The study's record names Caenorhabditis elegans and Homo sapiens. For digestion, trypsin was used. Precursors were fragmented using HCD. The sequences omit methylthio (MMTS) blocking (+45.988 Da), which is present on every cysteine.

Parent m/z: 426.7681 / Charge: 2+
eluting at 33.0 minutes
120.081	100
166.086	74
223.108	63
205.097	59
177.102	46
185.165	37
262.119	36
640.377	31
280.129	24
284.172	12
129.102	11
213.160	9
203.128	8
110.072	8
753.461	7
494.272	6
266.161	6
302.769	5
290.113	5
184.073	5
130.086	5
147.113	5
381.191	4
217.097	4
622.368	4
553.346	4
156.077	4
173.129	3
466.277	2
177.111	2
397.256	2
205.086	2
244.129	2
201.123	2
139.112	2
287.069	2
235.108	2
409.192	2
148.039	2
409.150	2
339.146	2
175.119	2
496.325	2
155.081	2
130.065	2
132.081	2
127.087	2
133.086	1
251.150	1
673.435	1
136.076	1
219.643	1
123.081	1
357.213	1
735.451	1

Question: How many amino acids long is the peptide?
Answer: 8 residues.

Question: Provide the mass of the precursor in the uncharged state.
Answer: 851.522 Da = 2 × (m/z − 1.00728).

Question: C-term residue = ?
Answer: Lysine (K)

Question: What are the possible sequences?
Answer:
#1 VLSGVLHK 99%

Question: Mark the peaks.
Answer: a2 at 185.165 | y6 at 640.377 | y2 at 284.172 | y1-18 at 129.102 | b2 at 213.160 | imm. H at 110.072 | y7 at 753.461 | y2-18 at 266.161 | y1-17 at 130.086 | y1 at 147.113 | y6-18 at 622.368 | y5 at 553.346 | y3 at 397.256 | internal SGV at 244.129 | y4 at 496.325 | b4 at 357.213 | y7-18 at 735.451

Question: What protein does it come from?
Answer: Serpin B3 (SERPINB3, P29508, Homo sapiens), residues 324 to 331.

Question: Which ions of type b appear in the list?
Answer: b2 and b4.